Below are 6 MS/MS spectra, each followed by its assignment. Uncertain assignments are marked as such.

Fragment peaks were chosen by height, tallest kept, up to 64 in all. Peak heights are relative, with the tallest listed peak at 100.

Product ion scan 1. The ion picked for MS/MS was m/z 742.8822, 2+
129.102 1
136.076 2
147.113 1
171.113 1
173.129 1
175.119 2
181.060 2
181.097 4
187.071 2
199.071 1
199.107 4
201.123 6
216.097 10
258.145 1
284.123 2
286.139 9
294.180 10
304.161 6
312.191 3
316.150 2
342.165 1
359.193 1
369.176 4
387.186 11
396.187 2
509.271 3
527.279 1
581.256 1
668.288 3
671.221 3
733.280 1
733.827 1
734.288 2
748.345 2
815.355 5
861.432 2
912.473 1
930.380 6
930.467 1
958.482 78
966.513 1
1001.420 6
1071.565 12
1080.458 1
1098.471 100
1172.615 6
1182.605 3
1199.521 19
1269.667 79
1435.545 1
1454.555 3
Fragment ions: [(171.11, "internal-PT-CO"), (175.12, "y1+"), (181.10, "internal-PT-H2O"), (199.07, "b2-NH3+"), (199.11, "internal-PT"), (216.10, "b2+"), (294.18, "internal-PTL-H2O"), (304.16, "y2+"), (312.19, "internal-PTL"), (396.19, "b4-H2O+"), (509.27, "b5-H2O+"), (527.28, "b5+"), (748.35, "y6+"), (861.43, "y7+"), (958.48, "y8+"), (1071.57, "y9+"), (1172.62, "y10+"), (1269.67, "y11+")]
Proposed peptides:
#1 SQPTLPIS[Formyl]TIDER - 0.50
#2 SQPTLPIST[Formyl]IDER - 0.35
The doubt is over which residue is modified.

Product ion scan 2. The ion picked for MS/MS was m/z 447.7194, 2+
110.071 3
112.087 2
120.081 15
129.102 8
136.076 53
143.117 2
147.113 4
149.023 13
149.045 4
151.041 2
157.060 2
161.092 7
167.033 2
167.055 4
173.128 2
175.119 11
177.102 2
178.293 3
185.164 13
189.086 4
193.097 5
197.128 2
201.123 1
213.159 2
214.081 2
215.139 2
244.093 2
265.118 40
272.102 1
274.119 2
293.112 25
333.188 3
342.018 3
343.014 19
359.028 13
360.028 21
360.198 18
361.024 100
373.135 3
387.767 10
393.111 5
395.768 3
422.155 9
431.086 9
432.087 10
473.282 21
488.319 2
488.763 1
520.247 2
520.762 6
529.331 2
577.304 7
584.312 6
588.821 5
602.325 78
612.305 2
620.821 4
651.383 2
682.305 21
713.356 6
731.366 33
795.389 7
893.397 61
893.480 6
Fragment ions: [(112.09, "imm R-NH3"), (136.08, "imm Y"), (175.12, "y1+"), (265.12, "a2+"), (293.11, "b2+"), (360.20, "y3+"), (422.16, "b3+"), (473.28, "y4+"), (584.31, "y5-H2O+"), (602.33, "y5+"), (713.36, "y6-H2O+"), (731.37, "y6+")]
Proposed peptides:
#1 YEEIANR - 0.98

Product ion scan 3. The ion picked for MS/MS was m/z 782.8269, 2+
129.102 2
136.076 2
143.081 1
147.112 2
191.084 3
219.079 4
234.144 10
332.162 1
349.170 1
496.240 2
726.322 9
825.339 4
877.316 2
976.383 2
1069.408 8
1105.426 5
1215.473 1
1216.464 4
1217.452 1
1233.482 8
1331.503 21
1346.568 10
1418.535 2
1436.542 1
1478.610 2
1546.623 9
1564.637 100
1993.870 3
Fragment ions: [(129.10, "y1-H2O+"), (147.11, "y1+"), (191.08, "a2+"), (219.08, "b2+"), (234.14, "y2+"), (332.16, "b3+"), (349.17, "y3+"), (496.24, "y4+"), (877.32, "y7+"), (976.38, "y8+"), (1069.41, "b9+"), (1105.43, "y9+"), (1215.47, "y10-H2O+"), (1233.48, "y10+"), (1331.50, "b11+"), (1346.57, "y11+"), (1418.54, "b12+"), (1564.64, "parent+")]
Proposed peptides:
#1 SMIQEVDEDFDSK plus a sodium ion in place of a proton (+21.982 Da), site not determined - 0.90

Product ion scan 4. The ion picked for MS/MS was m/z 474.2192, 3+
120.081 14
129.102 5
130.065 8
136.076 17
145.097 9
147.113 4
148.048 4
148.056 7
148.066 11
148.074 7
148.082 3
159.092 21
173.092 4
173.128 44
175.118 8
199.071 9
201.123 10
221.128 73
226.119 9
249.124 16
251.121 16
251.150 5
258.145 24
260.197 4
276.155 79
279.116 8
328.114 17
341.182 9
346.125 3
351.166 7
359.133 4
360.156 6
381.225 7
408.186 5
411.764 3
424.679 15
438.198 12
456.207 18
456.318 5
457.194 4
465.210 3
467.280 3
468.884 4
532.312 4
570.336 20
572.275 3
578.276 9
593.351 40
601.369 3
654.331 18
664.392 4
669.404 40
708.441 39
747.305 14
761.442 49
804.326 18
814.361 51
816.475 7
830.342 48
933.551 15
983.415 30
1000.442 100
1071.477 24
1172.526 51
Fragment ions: [(120.08, "imm F"), (159.09, "imm W"), (175.12, "y1+"), (221.13, "a2+"), (249.12, "b2+"), (654.33, "y5+"), (814.36, "y6+"), (983.42, "y7-NH3+"), (1000.44, "y7+"), (1071.48, "y8+"), (1172.53, "y9+")]
Proposed peptides:
#1 TFTAWC[Carbamidomethyl]NS[Formyl]HLR - 0.85

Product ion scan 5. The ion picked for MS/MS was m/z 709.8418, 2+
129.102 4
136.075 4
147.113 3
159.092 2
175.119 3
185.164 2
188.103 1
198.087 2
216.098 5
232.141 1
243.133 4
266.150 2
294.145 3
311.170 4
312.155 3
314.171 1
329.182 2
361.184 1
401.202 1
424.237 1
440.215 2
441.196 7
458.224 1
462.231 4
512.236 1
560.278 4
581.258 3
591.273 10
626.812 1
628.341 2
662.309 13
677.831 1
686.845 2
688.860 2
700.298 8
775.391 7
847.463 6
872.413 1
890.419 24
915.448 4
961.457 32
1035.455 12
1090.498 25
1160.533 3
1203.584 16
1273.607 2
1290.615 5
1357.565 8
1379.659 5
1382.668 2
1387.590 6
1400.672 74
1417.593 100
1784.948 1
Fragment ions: [(175.12, "y1+"), (188.10, "a2+"), (198.09, "b2-H2O+"), (216.10, "b2+"), (232.14, "y2+"), (311.17, "b3-H2O+"), (312.16, "b3-NH3+"), (314.17, "internal-LEA"), (329.18, "b3+"), (361.18, "y3+"), (401.20, "internal-SLEA"), (440.22, "b4-H2O+"), (441.20, "b4-NH3+"), (458.22, "b4+"), (462.23, "y4+"), (512.24, "b5-NH3+"), (591.27, "y5+"), (662.31, "y6+"), (775.39, "y7+"), (872.41, "y8-H2O+"), (890.42, "y8+"), (961.46, "y9+"), (1090.50, "y10+"), (1203.58, "y11+"), (1290.62, "y12+")]
Proposed peptides:
#1 QSLEAS[Formyl]LAETEGR - 0.90

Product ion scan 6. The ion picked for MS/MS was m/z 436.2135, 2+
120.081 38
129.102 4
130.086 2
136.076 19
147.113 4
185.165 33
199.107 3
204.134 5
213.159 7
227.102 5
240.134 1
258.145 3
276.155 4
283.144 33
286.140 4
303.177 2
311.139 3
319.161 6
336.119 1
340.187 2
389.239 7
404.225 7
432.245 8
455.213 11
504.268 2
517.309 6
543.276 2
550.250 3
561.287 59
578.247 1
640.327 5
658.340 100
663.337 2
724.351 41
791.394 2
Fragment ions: [(120.08, "imm F"), (129.10, "y1-H2O+"), (130.09, "y1-NH3+"), (136.08, "imm Y"), (147.11, "y1+"), (258.15, "y2-H2O+"), (276.16, "y2+"), (283.14, "a2+"), (286.14, "internal-GDL"), (311.14, "b2+"), (336.12, "internal-YGD"), (389.24, "y3+"), (504.27, "y4+"), (543.28, "y5-H2O+"), (561.29, "y5+"), (724.35, "y6+")]
Proposed peptides:
#1 FYGDLEK - 0.99

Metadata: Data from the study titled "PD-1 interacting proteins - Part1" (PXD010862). This one is from Mus musculus. For digestion, trypsin was used. Acquisition instrument: Orbitrap Fusion Lumos. Fragment m/z values are singly charged equivalents where a charge could be assigned, and as recorded otherwise.